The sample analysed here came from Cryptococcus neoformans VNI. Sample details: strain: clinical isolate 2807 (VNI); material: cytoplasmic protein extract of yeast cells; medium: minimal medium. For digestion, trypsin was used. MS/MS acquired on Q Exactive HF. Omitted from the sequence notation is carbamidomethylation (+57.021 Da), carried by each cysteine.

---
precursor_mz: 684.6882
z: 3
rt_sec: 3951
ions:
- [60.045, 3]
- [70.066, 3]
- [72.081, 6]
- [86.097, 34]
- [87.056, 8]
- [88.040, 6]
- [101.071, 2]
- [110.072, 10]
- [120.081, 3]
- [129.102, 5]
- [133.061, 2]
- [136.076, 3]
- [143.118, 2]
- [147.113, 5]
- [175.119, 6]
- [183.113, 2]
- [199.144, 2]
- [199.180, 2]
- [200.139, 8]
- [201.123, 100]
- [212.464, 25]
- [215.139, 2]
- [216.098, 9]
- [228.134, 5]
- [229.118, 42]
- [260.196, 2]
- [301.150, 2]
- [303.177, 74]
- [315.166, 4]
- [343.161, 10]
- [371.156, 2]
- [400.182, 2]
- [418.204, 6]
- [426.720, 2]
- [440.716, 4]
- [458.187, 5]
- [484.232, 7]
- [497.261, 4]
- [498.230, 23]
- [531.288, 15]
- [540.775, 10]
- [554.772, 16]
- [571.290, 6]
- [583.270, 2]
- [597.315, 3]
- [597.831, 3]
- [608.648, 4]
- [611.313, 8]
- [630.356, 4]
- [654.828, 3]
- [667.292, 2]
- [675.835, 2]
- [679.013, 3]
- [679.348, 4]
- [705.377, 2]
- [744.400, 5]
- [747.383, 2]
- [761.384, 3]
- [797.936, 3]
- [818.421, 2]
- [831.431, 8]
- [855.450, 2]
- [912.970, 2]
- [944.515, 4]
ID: DINDGKSQHILSNVIDQR (prob. 0.99)
Theoretical neutral mass: 2051.0396 Da; Bond coverage: 14 of 17; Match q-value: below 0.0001; Species: Cryptococcus neoformans
Peak labels: 175.119 y1 | 303.177 y2 | 418.204 y3 | 531.288 y4 | 630.356 y5 | 744.400 y6 | 831.431 y7 | 944.515 y8 | 597.831 y10^2+ | 705.377 y12^2+ | 797.936 y14^2+ | 855.450 y15^2+ | 608.648 y16^3+ | 229.118 b2 | 343.161 b3 | 458.187 b4 | 498.230 b9^2+ | 554.772 b10^2+ | 611.313 b11^2+ | 654.828 b12^2+ | 761.384 b14^2+ | 88.040 a1 | 201.123 a2 | 315.166 a3 | 679.013 prec-NH3^3+ | 200.139 internal-IN-CO | 216.098 internal-SQ | 228.134 internal-IN | 301.150 internal-DGK | 400.182 internal-INDG | 60.045 Imm-S | 72.081 Imm-V | 86.097 Imm-L/I | 87.056 Imm-N | 101.071 Imm-Q | 110.072 Imm-H | 679.348 prec-NH3^3+ 13C